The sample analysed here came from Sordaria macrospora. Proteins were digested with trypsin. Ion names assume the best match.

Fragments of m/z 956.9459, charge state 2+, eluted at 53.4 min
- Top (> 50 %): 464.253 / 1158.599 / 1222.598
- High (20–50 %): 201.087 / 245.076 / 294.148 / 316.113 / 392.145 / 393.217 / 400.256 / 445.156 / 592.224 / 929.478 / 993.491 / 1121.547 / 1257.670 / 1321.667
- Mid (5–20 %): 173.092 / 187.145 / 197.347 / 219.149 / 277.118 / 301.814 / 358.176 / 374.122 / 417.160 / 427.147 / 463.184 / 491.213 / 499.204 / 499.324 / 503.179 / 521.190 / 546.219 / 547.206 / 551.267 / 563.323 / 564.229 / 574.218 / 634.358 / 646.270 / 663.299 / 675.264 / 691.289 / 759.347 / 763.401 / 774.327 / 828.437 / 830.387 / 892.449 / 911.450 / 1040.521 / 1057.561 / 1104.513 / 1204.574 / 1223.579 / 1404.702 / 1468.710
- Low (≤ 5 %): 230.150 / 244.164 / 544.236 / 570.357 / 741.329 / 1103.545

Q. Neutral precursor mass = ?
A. Using (m/z − 1.00728) × 2, the mass is 1911.877 Da.

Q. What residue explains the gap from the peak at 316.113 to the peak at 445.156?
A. The observed gap, 129.043, agrees with the residue mass of glutamate (E), 129.043.

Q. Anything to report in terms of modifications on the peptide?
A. Yes. Present: oxidation on M16.

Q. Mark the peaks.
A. {"294.148": "y2 +M(+15.99)K", "393.217": "y3 +V", "464.253": "y4 +A", "563.323": "y5 +V", "634.358": "y6 +A", "763.401": "y7 +E", "892.449": "y8 +E", "993.491": "y9 +T", "1121.547": "y10 +Q", "1222.598": "y11 +T", "1321.667": "y12 +V", "201.087": "b2 +AE", "316.113": "b3 +D", "445.156": "b4 +E", "592.224": "b5 +F", "691.289": "b6 +V", "230.150": "y2-CH4SO", "277.118": "y2-NH3", "400.256": "y4-CH4SO", "499.324": "y5-CH4SO", "570.357": "y6-CH4SO", "1103.545": "y10-H2O", "1158.599": "y11-CH4SO", "1257.670": "y12-CH4SO", "427.147": "b4-H2O", "574.218": "b5-H2O", "774.327": "b7-H2O", "173.092": "a2", "417.160": "a4", "564.229": "a5", "663.299": "a6", "245.076": "ED internal", "374.122": "EDE internal", "392.145": "DEF internal", "491.213": "DEFV internal", "521.190": "EDEF internal"}

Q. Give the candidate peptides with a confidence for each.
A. AEDEFVTQTEEAVAVM(+15.99)K - almost certain, 99%

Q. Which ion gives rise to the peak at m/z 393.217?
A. m/z 393.217 represents y3, namely the last 3 residues (VMK), charge 1+.

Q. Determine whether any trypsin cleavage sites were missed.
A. Count: 0.

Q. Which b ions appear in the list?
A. b2, b3, b4, b5 and b6.

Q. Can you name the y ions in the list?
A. y2, y3, y4, y5, y6, y7, y8, y9, y10, y11 and y12.